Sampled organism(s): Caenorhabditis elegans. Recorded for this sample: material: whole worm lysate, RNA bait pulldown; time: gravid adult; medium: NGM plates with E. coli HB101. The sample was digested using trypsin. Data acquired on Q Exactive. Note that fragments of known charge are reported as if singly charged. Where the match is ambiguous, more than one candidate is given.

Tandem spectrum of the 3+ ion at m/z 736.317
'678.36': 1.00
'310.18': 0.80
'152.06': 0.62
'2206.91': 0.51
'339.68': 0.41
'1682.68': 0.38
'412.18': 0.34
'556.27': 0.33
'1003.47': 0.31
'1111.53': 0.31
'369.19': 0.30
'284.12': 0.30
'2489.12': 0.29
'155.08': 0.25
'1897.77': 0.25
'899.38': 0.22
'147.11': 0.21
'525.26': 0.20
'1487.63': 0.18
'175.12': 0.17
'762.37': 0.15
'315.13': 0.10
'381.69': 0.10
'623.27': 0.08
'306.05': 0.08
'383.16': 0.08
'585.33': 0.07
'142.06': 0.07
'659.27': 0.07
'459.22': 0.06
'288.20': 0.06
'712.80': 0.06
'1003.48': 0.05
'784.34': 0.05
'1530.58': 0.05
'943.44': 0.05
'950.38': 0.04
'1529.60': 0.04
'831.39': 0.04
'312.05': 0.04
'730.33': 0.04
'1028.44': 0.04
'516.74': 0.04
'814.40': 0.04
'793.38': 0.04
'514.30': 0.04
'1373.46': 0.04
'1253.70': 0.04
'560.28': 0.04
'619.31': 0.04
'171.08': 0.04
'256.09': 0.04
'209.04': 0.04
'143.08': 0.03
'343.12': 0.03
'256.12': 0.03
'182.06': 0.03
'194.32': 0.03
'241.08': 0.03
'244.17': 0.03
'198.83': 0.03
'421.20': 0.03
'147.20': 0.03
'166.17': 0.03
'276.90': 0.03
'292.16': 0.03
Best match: PGEQLGSDDEEQEDPRDYK
Confidence: secure, 99%
Chemical formula: C90H135N25O40
Calculated monoisotopic mass: 2205.9298 Da
Bonds covered: 10 of 18
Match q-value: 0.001
Protein match: Serine/threonine-protein kinase spk-1 (spk-1, Q03563)
Protein's organism: Caenorhabditis elegans
Neutral mass: 2205.929 Da
Specificity: one end was not made by the enzyme
Stretches of unproven order: P1-G2, G6-D8, E10-E13, P15-D17
Ions assigned:
147.11	y1
155.08	b2
284.12	b3
292.16	y2-H2O
310.18	y2
315.13	int GEQ
339.68	y5(2+)
369.19	int DPR
412.18	b4
516.74	y8-H2O(2+)
525.26	b5
678.36	y5
784.34	b8
793.38	y6
899.38	b9
1529.60	b14
1682.68	y14
1897.77	b17